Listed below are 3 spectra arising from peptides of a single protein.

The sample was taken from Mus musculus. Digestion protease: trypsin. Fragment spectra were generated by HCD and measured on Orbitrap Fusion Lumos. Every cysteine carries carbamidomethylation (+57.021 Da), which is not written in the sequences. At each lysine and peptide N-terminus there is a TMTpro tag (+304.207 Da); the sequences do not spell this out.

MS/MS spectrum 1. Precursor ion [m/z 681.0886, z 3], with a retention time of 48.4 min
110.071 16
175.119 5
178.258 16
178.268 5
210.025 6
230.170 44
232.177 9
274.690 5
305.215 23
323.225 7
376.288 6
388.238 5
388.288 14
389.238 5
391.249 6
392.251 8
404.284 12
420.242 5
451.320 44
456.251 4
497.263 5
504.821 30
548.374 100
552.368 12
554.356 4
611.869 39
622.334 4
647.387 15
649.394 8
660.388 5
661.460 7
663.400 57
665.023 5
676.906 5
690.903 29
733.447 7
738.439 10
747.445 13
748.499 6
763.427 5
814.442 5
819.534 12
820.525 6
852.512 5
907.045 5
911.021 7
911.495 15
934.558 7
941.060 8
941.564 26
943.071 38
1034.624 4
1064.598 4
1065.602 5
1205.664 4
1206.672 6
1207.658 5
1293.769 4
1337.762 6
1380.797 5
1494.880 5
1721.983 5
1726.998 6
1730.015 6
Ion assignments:
m/z 451.320: y1
m/z 548.374: y2
m/z 274.690: y2^2
m/z 661.460: y3
m/z 819.534: y5
m/z 934.558: y6
m/z 1205.664: y9
m/z 404.284: b1
m/z 504.821: b4^2
m/z 554.356: b5^2
m/z 611.869: b6^2
m/z 1293.769: b7
m/z 647.387: b7^2
m/z 1380.797: b8
m/z 690.903: b8^2
m/z 747.445: b9^2
m/z 738.439: b9-H2O^2
m/z 376.288: a1
m/z 305.215: intact tag
m/z 1206.672: y9 M+1
Candidates:
- VKGDVDASLPK | 0.99

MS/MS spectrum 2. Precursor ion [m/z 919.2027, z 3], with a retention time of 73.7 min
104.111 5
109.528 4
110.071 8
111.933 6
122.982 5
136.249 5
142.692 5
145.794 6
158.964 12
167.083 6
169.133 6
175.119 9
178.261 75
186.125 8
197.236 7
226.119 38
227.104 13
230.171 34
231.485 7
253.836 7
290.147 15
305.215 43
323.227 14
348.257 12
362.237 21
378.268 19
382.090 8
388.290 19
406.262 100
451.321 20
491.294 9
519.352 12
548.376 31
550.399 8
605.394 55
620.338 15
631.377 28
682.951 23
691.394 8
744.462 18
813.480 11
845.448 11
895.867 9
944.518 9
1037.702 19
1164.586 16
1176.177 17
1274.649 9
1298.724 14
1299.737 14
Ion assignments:
m/z 451.321: y1
m/z 548.376: y2
m/z 605.394: y3
m/z 1037.702: y4
m/z 519.352: y4^2
m/z 406.262: b1
m/z 631.377: b3
m/z 744.462: b4
m/z 1164.586: b8
m/z 813.480: b5-H2O
m/z 944.518: b6-H2O
m/z 378.268: a1
m/z 305.215: intact tag
Candidates:
- TPQISMSDIDLNVKGPK | 0.99

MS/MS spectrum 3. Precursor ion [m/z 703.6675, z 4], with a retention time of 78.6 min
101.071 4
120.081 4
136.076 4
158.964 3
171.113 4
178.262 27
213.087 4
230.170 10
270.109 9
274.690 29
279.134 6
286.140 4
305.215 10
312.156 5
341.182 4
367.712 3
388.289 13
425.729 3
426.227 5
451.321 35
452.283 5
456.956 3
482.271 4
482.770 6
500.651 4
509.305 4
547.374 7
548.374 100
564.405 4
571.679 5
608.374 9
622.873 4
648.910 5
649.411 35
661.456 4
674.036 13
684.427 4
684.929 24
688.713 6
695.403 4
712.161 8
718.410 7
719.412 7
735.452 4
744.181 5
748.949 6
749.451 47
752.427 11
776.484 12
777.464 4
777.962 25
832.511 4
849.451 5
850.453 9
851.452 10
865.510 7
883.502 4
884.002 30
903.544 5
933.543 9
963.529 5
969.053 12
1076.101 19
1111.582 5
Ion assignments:
m/z 451.321: y1
m/z 548.374: y2
m/z 274.690: y2^2
m/z 661.456: y3
m/z 776.484: y4
m/z 452.283: b1
m/z 509.305: b2
m/z 608.374: b3
m/z 695.403: b4
m/z 752.427: b5
m/z 865.510: b6
m/z 649.411: b7^2
m/z 684.929: b8^2
m/z 749.451: b9^2
m/z 777.962: b10^2
m/z 884.002: b12^2
m/z 933.543: b13^2
m/z 969.053: b14^2
m/z 1076.101: b16^2
m/z 171.113: internal-GI
m/z 213.087: internal-PD
m/z 270.109: internal-GPD
m/z 286.140: internal-DVA
m/z 312.156: internal-PDV
m/z 120.081: imm F
m/z 305.215: intact tag
Candidates:
- FGVSGIKAEGPDVAVDLPK | 0.99

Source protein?
AHNAK nucleoprotein (Ahnak, E9Q616).